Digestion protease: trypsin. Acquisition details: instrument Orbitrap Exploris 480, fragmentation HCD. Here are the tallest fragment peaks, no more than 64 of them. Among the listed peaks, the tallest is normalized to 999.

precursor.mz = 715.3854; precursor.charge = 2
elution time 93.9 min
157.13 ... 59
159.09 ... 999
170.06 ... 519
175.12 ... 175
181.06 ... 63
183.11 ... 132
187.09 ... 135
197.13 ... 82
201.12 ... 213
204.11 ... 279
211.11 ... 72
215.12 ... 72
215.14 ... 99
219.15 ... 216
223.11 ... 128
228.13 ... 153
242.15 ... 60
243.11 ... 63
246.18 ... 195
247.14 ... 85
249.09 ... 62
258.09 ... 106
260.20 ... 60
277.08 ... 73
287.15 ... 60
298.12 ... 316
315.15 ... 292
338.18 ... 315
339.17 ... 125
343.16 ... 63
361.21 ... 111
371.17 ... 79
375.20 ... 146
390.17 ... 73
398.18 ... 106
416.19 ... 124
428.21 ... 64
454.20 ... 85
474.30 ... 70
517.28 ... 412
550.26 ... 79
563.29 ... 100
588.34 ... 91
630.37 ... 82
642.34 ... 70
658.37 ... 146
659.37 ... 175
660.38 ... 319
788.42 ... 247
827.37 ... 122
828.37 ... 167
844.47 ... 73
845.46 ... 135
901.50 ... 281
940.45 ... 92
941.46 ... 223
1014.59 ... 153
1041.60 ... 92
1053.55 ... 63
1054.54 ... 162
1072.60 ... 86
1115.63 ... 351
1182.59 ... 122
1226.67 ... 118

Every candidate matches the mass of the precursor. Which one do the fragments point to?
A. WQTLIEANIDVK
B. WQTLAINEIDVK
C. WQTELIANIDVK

A

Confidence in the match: near certain, 99%
Assignments:
y2 +VK	246.18
y3 +D	361.21
y4 +I	474.30
y5 +N	588.34
y6 +A	659.37
y7 +E	788.42
y8 +I	901.50
y9 +L	1014.59
y10 +T	1115.63
b2 +WQ	315.15
b3 +T	416.19
y6-NH3	642.34
y11-NH3	1226.67
b2-NH3	298.12
b3-H2O	398.18
a2	287.15
internal IEAN	428.21
W immonium	159.09
Probably co-isolated: FVQLLNYPDYR, charge 2, m/z 714.37; its peaks: y1 175.12, b2 247.14, y2 338.18, b3 375.20, y4 550.26, y6 827.37, y7 940.45, y8 1053.55